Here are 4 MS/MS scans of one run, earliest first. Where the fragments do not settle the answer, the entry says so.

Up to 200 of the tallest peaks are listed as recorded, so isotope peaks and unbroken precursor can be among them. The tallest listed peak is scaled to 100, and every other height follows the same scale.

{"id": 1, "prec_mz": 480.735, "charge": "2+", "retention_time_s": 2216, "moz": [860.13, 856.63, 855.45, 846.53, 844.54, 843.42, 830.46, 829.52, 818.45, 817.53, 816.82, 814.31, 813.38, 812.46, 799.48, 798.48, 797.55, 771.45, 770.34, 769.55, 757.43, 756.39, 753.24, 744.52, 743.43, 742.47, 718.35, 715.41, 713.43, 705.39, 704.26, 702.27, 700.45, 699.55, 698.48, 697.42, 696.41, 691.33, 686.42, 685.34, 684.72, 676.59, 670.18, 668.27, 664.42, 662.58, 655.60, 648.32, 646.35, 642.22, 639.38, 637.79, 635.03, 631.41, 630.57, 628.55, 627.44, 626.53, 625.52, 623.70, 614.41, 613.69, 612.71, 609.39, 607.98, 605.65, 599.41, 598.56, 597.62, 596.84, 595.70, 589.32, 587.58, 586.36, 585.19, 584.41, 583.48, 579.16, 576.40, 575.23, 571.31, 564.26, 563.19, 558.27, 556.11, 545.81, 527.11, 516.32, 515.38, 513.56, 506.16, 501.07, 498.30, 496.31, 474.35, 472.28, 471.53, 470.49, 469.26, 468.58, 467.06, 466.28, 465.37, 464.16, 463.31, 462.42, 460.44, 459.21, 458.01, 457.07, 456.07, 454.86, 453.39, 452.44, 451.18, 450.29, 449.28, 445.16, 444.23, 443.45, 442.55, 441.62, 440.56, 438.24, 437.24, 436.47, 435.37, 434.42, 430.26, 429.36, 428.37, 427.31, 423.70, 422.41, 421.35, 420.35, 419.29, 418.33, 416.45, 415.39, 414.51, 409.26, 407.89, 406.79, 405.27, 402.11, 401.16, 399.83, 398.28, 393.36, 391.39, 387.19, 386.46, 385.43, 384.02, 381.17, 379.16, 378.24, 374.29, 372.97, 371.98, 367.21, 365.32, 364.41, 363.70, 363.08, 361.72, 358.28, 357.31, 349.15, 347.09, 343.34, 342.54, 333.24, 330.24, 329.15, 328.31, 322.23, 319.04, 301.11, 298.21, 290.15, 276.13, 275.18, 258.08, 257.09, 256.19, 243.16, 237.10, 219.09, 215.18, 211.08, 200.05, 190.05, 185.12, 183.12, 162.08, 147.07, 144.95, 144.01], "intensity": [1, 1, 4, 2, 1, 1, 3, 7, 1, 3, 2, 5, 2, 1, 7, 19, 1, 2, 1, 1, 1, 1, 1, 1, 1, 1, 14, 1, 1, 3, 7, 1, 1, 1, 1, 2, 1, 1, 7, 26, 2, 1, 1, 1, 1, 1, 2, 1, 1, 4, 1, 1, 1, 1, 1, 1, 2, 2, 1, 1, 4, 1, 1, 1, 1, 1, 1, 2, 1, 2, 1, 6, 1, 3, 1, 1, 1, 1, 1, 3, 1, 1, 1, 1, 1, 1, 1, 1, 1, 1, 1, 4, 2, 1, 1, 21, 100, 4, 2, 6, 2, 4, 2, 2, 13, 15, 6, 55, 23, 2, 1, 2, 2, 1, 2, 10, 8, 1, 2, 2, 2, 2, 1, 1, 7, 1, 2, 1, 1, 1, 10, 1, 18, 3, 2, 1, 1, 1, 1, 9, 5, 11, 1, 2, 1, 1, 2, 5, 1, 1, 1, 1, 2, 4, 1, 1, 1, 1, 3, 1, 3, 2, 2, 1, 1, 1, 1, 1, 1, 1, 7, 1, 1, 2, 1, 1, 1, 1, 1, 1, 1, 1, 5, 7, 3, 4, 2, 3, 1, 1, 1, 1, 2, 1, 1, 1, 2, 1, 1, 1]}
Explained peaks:
m/z 276.13: y2
m/z 589.32: y5
m/z 718.35: y6
m/z 423.70: y7^2
m/z 243.16: b2
m/z 614.41: b5
m/z 685.34: b6
m/z 814.31: b7
m/z 471.53: p-H2O^2
m/z 686.42: b6 13C
Candidates: {"(carb)-AQEELAEK": 0.90}
Monoisotopic mass: 959.4560 Da; Bonds covered: 6 of 7; Organism: Bacillus subtilis

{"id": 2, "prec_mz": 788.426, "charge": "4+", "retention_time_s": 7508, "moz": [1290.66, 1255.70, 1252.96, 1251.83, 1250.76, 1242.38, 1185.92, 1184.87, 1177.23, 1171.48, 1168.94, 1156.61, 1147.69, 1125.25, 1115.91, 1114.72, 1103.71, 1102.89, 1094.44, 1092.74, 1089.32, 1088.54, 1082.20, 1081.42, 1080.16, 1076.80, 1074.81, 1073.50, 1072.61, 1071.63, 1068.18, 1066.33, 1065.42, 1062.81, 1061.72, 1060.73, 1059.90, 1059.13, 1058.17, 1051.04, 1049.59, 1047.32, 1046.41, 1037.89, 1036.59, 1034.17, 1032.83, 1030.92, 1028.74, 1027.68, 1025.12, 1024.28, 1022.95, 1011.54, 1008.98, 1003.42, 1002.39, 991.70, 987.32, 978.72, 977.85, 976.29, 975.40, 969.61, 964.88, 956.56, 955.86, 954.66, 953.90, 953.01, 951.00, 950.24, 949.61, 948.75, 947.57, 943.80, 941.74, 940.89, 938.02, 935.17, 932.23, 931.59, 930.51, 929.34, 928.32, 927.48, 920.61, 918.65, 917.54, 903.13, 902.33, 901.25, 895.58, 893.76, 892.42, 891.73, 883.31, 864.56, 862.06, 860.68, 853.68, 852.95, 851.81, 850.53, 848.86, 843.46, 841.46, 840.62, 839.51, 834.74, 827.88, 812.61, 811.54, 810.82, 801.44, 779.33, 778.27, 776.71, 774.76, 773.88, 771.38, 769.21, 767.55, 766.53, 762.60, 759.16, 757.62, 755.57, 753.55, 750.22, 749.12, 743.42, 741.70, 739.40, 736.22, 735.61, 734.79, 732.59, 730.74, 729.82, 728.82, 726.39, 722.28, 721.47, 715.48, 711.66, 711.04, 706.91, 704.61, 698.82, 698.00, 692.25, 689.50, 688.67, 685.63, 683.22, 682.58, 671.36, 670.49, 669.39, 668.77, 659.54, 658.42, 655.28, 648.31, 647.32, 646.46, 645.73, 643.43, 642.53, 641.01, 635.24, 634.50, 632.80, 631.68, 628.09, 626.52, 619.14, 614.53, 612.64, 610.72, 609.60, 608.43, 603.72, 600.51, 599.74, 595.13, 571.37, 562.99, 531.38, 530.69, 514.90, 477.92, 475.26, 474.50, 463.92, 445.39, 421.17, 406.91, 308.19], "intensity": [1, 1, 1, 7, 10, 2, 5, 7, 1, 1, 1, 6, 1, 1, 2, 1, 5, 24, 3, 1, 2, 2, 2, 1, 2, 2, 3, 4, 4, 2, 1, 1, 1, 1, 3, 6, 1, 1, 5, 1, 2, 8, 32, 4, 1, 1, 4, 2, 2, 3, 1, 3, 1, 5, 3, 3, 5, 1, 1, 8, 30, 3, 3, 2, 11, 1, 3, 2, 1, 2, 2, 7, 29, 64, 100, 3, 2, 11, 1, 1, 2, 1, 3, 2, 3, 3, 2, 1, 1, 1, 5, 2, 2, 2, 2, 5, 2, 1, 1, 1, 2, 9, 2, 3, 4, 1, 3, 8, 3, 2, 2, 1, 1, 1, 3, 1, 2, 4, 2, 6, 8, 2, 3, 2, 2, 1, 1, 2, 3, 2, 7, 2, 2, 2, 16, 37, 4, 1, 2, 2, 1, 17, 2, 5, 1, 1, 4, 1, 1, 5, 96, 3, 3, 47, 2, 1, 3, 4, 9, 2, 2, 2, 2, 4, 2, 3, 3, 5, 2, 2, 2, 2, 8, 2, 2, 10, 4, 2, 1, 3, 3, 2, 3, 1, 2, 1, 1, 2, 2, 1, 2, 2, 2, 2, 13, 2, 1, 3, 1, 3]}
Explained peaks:
m/z 608.43: y5
m/z 721.47: y6
m/z 850.53: y7
m/z 947.57: y8
m/z 474.50: y8^2
m/z 1060.73: y9
m/z 628.09: y11^2
m/z 634.50: y16^3
m/z 771.38: y20^3
m/z 571.37: b5
m/z 670.49: b6
m/z 840.62: b8
m/z 1250.76: b12
m/z 977.85: b18^2
m/z 1046.41: b19^2
m/z 698.00: b19^3
m/z 1102.89: b20^2
m/z 735.61: b20^3
m/z 964.88: b26^3
m/z 940.89: b25^3 or b17-NH3^2
m/z 671.36: b6 13C
m/z 722.28: y6 13C
m/z 841.46: b8 13C
m/z 948.75: y8 13C
m/z 1061.72: y9 13C
m/z 1251.83: b12 13C
Candidates: {"(carb)-GRVSQVLGPVVDVRFEDGHLPEIYNAIK": 0.70}

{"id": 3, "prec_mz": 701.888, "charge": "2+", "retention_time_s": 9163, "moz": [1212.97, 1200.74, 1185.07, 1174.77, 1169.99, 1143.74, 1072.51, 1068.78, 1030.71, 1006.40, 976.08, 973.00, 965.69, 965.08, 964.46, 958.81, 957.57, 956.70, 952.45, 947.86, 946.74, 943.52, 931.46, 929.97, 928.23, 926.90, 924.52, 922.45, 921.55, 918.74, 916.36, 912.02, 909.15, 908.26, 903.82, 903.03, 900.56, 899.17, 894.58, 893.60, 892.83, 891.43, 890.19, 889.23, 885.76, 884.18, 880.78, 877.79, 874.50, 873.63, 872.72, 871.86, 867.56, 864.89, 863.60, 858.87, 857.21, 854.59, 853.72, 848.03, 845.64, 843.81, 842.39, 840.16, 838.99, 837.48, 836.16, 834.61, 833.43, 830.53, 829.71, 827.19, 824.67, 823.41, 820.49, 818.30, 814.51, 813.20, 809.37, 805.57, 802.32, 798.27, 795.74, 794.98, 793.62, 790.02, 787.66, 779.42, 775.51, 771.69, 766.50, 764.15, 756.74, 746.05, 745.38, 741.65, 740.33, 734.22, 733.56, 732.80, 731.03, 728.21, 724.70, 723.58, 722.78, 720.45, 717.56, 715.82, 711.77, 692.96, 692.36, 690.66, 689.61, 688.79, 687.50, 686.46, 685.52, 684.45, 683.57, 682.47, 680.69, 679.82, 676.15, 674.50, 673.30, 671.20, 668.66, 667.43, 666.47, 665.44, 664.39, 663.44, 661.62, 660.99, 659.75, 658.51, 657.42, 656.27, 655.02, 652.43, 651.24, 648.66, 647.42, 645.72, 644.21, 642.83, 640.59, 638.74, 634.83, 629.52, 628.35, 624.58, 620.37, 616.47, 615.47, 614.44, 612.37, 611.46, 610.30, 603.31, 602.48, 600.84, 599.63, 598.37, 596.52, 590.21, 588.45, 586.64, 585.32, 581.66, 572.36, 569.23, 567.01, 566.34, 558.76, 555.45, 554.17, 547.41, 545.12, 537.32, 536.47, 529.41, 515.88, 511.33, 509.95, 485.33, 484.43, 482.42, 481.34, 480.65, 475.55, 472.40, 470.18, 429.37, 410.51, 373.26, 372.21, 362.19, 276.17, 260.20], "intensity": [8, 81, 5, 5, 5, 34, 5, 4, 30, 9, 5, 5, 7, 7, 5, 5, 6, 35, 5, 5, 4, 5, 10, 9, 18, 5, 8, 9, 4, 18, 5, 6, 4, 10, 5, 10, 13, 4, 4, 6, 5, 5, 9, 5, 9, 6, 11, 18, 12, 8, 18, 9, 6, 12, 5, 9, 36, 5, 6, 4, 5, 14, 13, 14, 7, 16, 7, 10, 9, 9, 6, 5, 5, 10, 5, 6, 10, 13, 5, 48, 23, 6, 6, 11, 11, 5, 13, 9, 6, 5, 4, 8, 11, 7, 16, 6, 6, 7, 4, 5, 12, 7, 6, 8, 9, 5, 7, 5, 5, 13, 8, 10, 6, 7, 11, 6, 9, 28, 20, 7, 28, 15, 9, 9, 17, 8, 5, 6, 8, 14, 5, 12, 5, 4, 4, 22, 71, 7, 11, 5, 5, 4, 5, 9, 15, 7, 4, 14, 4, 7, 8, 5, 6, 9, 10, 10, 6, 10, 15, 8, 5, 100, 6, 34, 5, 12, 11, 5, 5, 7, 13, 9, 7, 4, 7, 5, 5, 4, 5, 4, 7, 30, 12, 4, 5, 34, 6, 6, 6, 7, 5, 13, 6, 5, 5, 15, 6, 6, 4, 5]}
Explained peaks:
m/z 260.20: y3
m/z 373.26: y4
m/z 529.41: y5
m/z 658.51: y6
m/z 805.57: y7
m/z 918.74: y8
m/z 372.21: b3
m/z 485.33: b4
m/z 598.37: b5
m/z 745.38: b6
m/z 874.50: b7
m/z 1030.71: b8
m/z 1143.74: b9
m/z 1200.74: b10
m/z 600.84: b10^2
m/z 657.42: b11^2
m/z 692.96: p-H2O^2
Candidates: {"(carb)-NVDLIFERLGLA": 0.85}
Monoisotopic mass: 1401.7616 Da; Bonds covered: 9 of 11; Organism: Bacillus subtilis

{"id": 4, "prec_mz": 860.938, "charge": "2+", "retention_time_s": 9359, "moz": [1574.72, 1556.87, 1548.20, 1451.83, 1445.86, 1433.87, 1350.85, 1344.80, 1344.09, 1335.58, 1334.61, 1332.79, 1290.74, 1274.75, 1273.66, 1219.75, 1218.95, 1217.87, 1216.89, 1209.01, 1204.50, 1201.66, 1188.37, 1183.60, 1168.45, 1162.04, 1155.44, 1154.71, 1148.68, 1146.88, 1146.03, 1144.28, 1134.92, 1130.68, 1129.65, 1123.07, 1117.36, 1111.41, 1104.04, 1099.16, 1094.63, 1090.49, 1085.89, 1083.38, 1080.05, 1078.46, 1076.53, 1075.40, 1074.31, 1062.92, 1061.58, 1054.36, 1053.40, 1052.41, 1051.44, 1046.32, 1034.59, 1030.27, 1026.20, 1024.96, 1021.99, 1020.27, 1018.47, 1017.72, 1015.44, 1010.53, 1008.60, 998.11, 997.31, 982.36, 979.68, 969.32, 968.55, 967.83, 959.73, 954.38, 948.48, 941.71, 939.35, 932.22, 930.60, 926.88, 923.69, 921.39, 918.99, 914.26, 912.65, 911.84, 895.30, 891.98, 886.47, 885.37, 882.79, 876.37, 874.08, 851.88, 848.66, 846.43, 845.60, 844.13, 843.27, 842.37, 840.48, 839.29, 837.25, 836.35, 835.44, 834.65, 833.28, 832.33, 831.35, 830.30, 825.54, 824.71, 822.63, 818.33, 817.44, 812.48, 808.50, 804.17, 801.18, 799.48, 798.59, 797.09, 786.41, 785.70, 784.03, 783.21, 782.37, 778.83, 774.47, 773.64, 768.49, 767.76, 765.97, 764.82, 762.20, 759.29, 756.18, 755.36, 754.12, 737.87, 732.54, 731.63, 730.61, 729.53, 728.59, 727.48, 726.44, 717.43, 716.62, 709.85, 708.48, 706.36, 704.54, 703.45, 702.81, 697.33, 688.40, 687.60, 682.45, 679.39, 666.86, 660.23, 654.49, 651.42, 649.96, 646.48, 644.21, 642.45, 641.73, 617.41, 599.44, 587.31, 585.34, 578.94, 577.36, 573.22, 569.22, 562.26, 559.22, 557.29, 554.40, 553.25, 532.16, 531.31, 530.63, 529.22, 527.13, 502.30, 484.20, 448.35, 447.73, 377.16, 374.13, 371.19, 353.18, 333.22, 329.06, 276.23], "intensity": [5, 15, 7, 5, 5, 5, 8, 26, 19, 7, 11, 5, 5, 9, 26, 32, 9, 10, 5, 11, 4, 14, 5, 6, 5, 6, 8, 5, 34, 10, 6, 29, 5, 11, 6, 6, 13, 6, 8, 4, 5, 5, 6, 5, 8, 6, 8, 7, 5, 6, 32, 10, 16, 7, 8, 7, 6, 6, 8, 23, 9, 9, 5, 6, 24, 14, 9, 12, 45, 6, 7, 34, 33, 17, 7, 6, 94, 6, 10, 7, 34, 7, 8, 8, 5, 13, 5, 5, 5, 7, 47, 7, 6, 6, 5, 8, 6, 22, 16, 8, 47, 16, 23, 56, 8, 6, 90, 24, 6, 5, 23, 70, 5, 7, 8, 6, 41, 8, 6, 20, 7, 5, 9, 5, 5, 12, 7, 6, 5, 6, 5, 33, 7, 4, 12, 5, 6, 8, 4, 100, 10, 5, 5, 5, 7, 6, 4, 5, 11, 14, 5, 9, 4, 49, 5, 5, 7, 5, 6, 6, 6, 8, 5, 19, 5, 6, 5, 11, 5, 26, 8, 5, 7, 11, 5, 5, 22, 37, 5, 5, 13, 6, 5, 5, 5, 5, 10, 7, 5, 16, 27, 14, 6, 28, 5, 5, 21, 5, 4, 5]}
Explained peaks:
m/z 276.23: y2
m/z 377.16: y3
m/z 448.35: y4
m/z 577.36: y5
m/z 706.36: y6
m/z 835.44: y7
m/z 948.48: y8
m/z 1061.58: y9
m/z 1148.68: y10
m/z 1219.75: y11
m/z 726.44: y13^2
m/z 371.19: b3
m/z 502.30: b4
m/z 573.22: b5
m/z 660.23: b6
m/z 773.64: b7
m/z 886.47: b8
m/z 1015.44: b9
m/z 1273.66: b11
m/z 1344.80: b12
m/z 1445.86: b13
m/z 1574.72: b14
m/z 559.22: y5-H2O
m/z 1130.68: y10-H2O
m/z 1201.66: y11-H2O
m/z 353.18: b3-H2O
m/z 484.20: b4-H2O
m/z 642.45: b6-H2O
m/z 755.36: b7-H2O
m/z 1556.87: b14-H2O
m/z 851.88: p-H2O^2
m/z 756.18: b7-H2O 13C
m/z 774.47: b7 13C
m/z 836.35: y7 13C
m/z 1274.75: b11 13C
Candidates: {"(carb)-LLTMASLIEEEATEK": 0.90}
Monoisotopic mass: 1719.8601 Da; Bonds covered: 13 of 14; Organism: Bacillus subtilis

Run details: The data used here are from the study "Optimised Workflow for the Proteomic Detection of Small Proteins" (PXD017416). The origin of the sample is Bacillus subtilis subsp. subtilis str. 168. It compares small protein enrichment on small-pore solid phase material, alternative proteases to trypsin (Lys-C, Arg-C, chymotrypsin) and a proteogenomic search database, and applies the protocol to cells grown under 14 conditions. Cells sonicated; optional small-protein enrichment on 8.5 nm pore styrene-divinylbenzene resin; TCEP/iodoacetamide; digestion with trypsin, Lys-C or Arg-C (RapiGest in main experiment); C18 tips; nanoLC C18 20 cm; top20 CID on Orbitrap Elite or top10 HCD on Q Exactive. The sample: strain: 168 trp+; material: cells; extract: Lys-C digest; method: LTQ Orbitrap Elite, CID. The enzyme used for digestion was trypsin. How were the ions fragmented? By CID. MS2 resolution: low (0.5 m/z tolerance).